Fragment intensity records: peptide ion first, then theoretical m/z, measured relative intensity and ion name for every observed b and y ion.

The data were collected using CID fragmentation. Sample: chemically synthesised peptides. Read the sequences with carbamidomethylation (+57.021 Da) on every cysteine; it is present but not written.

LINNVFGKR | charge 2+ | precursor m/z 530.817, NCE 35
175.1190,49 y(1)
227.1754,40 b(2)
254.1555,7 y(4)++
303.2139,12 y(2)
341.2183,14 b(3)
360.2354,27 y(3)
417.7327,100 y(7)++
443.7609,14 b(8)++
455.2613,22 b(4)
474.2747,69 y(8)++
507.3038,67 y(4)
554.3297,12 b(5)
606.3722,23 y(5)
701.3981,9 b(6)
720.4152,25 y(6)
758.4196,5 b(7)
834.4581,87 y(7)
886.5145,11 b(8)
947.5421,12 y(8)

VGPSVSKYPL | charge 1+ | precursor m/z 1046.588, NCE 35
341.1819,1 b(4)
392.2180,1 y(3)
440.2504,1 b(5)
520.3130,1 y(4)
527.2824,1 b(6)
607.3450,2 y(5)
655.3774,11 b(7)
706.4134,1 y(6)
793.4454,1 y(7)
818.4407,100 b(8)
890.4982,3 y(8)
915.4935,3 b(9)
947.5197,1 y(9)

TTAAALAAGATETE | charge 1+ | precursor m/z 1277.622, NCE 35
378.1507,1 y(3)
416.2140,1 b(5)
479.1984,2 y(4)
529.2980,3 b(6)
550.2355,2 y(5)
600.3351,16 b(7)
607.2570,4 y(6)
671.3723,24 b(8)
678.2941,33 y(7)
728.3937,29 b(9)
749.3312,32 y(8)
799.4308,77 b(10)
862.4153,19 y(9)
900.4785,47 b(11)
933.4524,10 y(10)
1004.4895,8 y(11)
1029.5211,61 b(12)
1075.5266,9 y(12)
1130.5688,100 b(13)

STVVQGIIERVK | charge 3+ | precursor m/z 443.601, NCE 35
147.1128,1 y(1)
189.0870,12 b(2)
201.6448,1 y(3)++
246.1812,1 y(2)
266.1661,1 y(4)++
288.1554,1 b(3)
322.7081,1 y(5)++
379.2502,1 y(6)++
387.2238,1 b(4)
402.2823,1 y(3)
407.7609,2 y(7)++
471.7902,6 y(8)++
515.2824,1 b(5)
521.3244,32 y(9)++
531.3250,1 y(4)
542.3115,1 b(10)++
570.8586,100 y(10)++
591.8457,1 b(11)++
621.3824,2 y(11)++
644.4090,1 y(5)
685.3879,1 b(7)
757.4930,1 y(6)
814.5145,1 y(7)
942.5731,1 y(8)

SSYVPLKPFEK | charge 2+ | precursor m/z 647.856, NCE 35
276.1554,1 y(2)
324.6894,1 y(5)++
338.1347,19 b(3)
381.2314,1 y(6)++
388.2211,1 b(7)++
423.2238,1 y(3)
429.7578,11 y(7)++
437.2031,9 b(4)
479.2920,7 y(8)++
520.2766,12 y(4)
534.2559,1 b(5)
560.8237,6 y(9)++
574.8030,1 b(10)++
604.3397,2 y(10)++
648.3715,1 y(5)
761.4556,2 y(6)
775.4349,1 b(7)
858.5084,100 y(7)
957.5768,5 y(8)
1019.5560,1 b(9)
1120.6401,1 y(9)
1148.5986,3 b(10)
1207.6721,1 y(10)

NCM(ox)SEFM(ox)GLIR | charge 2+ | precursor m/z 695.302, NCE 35
275.0808,39 b(2)
288.2030,42 y(2)
303.1756,1 y(5)++
401.2871,9 y(3)
422.1162,21 b(3)
441.2311,1 y(7)++
458.3085,75 y(4)
484.7471,1 y(8)++
509.1483,12 b(4)
558.2648,9 y(9)++
605.3439,47 y(5)
638.1909,98 b(5)
638.2802,98 y(10)++
752.4124,100 y(6)
785.2593,11 b(6)
881.4550,36 y(7)
932.2947,23 b(7)
968.4870,99 y(8)
989.3162,4 b(8)
1102.4003,22 b(9)
1115.5223,75 y(9)
1215.4843,34 b(10)

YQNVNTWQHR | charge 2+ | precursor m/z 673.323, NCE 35
292.1292,35 b(2)
312.1779,17 y(2)
364.1854,1 y(5)++
406.1721,23 b(3)
421.2068,1 y(6)++
440.2365,34 y(3)
505.2405,18 b(4)
527.7625,35 y(8)++
586.2676,6 b(9)++
591.7917,12 y(9)++
619.2834,27 b(5)
626.3157,33 y(4)
720.3311,3 b(6)
727.3634,34 y(5)
841.4064,100 y(6)
906.4105,4 b(7)
940.4748,26 y(7)
1034.4690,7 b(8)
1054.5177,55 y(8)
1171.5280,11 b(9)
1182.5763,1 y(9)

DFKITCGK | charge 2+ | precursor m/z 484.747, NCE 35
147.1128,1 y(1)
204.1343,1 y(2)
233.1099,1 y(4)++
263.1026,2 b(2)
289.6520,1 y(5)++
303.1683,1 b(5)++
353.6995,23 y(6)++
364.1649,3 y(3)
383.1836,1 b(6)++
391.1976,2 b(3)
411.6944,1 b(7)++
427.2336,100 y(7)++
465.2126,22 y(4)
504.2816,8 b(4)
578.2966,43 y(5)
605.3293,1 b(5)
706.3916,16 y(6)
765.3600,1 b(6)
822.3815,1 b(7)
853.4600,1 y(7)